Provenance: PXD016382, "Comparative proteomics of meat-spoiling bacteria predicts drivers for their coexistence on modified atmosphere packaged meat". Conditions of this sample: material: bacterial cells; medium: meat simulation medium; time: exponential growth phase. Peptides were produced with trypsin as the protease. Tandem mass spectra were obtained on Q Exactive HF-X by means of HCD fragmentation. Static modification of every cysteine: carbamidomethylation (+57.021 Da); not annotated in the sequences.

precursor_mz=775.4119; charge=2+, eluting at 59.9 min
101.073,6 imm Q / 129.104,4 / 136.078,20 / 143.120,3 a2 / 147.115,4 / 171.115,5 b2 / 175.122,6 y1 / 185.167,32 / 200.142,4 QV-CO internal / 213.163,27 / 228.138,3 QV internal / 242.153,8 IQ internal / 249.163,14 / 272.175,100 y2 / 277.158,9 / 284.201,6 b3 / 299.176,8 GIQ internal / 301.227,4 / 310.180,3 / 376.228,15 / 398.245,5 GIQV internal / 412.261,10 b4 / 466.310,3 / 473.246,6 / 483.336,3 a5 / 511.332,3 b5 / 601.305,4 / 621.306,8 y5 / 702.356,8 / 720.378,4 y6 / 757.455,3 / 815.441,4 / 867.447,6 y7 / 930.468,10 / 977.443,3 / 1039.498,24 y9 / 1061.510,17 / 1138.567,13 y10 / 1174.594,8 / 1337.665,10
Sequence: LGIQVGDFVSFDPR
Certainty: very strong
Chemical formula: C71H108N18O21
Theoretical neutral mass: 1548.7936 Da
Intensity explained: 52%
Bonds covered: 9 of 13
Observed mass: 1548.809 Da
Stretches of unproven order: L1-G2, G6-D7, S10-D12
Probably mixed in: VIYLMDITQYYK/2 at m/z 775.40, with y1 147.115, b2 213.163, y2 310.180, b3 376.228, y3 473.246, y4 601.305, y5 702.356, y6 815.441, y7 930.468, y8 1061.510, y9 1174.594, y10 1337.665